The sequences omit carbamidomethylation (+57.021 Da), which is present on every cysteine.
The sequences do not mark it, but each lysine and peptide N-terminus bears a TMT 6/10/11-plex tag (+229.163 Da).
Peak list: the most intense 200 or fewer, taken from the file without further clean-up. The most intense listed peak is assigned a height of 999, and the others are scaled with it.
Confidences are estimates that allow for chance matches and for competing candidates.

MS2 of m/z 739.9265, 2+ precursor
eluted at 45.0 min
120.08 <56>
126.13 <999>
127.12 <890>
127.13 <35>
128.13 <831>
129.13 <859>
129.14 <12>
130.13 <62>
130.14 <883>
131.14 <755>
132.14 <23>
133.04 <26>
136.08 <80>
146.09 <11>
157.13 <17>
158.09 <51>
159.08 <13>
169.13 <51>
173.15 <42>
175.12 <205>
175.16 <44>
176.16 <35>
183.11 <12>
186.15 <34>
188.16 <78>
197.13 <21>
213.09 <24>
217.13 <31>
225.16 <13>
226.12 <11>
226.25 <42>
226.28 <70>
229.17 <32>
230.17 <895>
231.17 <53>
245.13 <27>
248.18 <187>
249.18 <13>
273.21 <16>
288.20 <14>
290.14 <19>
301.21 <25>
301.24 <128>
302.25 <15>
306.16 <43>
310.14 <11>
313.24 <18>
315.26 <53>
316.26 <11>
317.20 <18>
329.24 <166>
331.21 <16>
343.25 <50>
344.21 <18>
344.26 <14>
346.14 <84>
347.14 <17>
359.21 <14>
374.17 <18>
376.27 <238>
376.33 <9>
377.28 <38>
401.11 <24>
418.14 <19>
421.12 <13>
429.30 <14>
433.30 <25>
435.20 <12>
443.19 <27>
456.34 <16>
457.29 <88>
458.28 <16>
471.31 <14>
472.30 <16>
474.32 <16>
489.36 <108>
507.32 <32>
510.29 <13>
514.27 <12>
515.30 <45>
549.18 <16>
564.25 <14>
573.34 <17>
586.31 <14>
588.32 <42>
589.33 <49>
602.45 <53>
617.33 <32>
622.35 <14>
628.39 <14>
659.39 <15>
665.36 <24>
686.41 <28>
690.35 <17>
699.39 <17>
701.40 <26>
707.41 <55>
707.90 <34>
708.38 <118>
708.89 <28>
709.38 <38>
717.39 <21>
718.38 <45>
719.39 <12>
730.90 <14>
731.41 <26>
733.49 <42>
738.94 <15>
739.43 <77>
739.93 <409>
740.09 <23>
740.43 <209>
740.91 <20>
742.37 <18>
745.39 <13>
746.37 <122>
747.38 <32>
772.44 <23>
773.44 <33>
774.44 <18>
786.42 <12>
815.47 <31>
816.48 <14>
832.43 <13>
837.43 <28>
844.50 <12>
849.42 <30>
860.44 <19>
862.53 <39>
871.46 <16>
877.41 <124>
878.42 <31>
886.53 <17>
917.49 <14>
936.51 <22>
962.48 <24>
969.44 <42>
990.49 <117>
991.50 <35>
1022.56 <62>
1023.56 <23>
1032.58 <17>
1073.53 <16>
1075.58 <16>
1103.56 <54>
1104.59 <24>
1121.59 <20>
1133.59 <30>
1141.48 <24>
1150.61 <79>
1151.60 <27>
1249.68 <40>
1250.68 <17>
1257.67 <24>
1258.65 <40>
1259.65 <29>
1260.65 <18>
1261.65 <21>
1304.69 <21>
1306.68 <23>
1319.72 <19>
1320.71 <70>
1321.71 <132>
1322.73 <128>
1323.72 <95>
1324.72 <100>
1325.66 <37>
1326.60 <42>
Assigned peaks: 376.27: y1 | 489.36: y2 | 602.45: y3 | 733.49: y4 | 862.53: y5 | 1022.56: y6 | 1150.61: y7 | 329.24: b1 | 457.29: b2 | 617.33: b3 | 746.37: b4 | 877.41: b5 | 990.49: b6 | 1103.56: b7 | 1133.59: y7-NH3 | 301.24: a1 | 429.30: a2 | 589.33: a3 | 718.38: a4 | 849.42: a5 | 1075.58: a7 | 731.41: precursor-NH3 2+ | 739.93: precursor 2+ | 374.17: int EML | 418.14: int QCE | 421.12: int CEM | 549.18: int QCEM | 133.04: imm(C(cam)) | 230.17: cleaved tag | 126.13: reporter | 127.12: reporter | 127.13: reporter | 128.13: reporter | 129.13: reporter | 129.14: reporter | 130.13: reporter | 130.14: reporter | 131.14: reporter | 132.14: reporter 13C | 231.17: cleaved tag 13C | 302.25: a1 13C | 377.28: y1 13C | 740.43: precursor 2+ 13C | 747.38: b4 13C | 878.42: b5 13C | 991.50: b6 13C | 1023.56: y6 13C
Candidates: {"VQCEMLLK": "99%"}
Modifications: only the fixed ones | Chemical formula: C59[13C]8H117N13[15N]2O17S2 | Theoretical neutral mass: 1477.8402 Da | Precursor mass error: -1.2 ppm | Intensity explained: 69% | Bond coverage: 7 of 7 | Species: Homo sapiens | Residues the ladder does not order: none

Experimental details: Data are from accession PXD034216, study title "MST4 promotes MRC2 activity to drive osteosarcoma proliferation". The sample was taken from Homo sapiens. Protease: trypsin. Instrument and fragmentation method: Orbitrap Fusion, HCD.